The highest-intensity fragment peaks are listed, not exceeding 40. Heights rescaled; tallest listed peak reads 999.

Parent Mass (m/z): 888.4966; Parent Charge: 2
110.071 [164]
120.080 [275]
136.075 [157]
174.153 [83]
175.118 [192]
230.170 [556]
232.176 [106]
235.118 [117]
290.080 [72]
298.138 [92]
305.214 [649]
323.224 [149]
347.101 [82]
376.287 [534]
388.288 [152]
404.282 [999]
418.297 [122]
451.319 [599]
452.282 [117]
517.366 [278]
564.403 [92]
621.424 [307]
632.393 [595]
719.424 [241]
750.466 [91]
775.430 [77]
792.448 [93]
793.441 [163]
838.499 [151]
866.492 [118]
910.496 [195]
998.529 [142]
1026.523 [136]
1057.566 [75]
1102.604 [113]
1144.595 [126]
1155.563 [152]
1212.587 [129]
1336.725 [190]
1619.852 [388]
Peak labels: F immonium at 120.080, int. C(cam)E at 290.080, cleaved tag at 305.214, int. C(cam)EG at 347.101, a1 at 376.287, b1 at 404.282, y1 at 451.319, b2 at 517.366, y2 at 564.403, y3 at 621.424, b3 at 632.393, b4 at 719.424, y4 at 750.466, a5 at 838.499, b5 at 866.492, y5 at 910.496, a6 at 998.529, b6 at 1026.523, y6 at 1057.566, y7 at 1144.595, b7 at 1155.563, b8 at 1212.587
Candidate sequences: {"(tmtpro)-VLDSFC(cam)EGLK(tmtpro)": "99%"}
Modifications: a TMTpro tag on the N-terminus, carbamidomethylation on C6 and a TMTpro tag on K10
Elemental formula: C67[13C]14H132N14[15N]4O23S
Calculated mass: 1774.9785 Da
Error: +0.1 ppm
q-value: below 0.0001
Protein: Hemoglobin fetal subunit beta (P02081)
Observed mass: 1774.979 Da
Stretches of unproven order: none

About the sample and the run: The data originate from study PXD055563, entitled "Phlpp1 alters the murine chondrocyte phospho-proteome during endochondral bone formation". The sample originates from Mus musculus. enzyme=trypsin. Acquisition instrument: Orbitrap Fusion Lumos.